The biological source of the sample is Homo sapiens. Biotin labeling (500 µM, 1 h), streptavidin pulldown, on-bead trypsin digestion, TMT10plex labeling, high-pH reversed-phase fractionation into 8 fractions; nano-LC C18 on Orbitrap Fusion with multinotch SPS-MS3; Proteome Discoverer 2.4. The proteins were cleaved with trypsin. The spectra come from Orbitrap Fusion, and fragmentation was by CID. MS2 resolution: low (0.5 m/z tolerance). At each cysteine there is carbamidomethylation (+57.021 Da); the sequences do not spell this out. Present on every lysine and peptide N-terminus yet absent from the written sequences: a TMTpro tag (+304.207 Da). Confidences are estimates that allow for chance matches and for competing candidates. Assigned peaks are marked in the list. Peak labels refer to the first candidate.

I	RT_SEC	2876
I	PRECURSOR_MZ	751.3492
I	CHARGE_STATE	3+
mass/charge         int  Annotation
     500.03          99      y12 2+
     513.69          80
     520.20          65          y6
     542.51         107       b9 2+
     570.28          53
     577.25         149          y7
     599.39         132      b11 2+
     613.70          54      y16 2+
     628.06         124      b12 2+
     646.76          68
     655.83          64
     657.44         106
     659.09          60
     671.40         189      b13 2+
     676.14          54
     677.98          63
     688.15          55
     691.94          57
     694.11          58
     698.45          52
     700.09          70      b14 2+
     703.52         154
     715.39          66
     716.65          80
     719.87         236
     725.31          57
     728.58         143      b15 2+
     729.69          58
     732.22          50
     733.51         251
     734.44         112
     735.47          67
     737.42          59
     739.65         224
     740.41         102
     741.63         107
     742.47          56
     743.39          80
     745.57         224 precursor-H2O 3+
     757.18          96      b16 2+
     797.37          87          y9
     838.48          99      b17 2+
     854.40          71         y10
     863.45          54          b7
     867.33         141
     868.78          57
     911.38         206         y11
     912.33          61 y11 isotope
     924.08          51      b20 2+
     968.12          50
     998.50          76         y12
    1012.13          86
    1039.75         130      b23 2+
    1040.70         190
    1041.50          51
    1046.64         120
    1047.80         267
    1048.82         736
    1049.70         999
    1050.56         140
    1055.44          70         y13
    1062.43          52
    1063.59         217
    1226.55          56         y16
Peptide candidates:
1. RGGSGGSYGGGGSGGGYGGGSGSR	confident, 99%
Chemical formula: C83[13C]7H139N31[15N]2O35 | Calculated mass: 2251.0287 Da | Mass error: -1.3 ppm | Explained intensity: 30% | Cleavages seen: 13 of 23 | Species: Homo sapiens | Observed mass: 2251.026 Da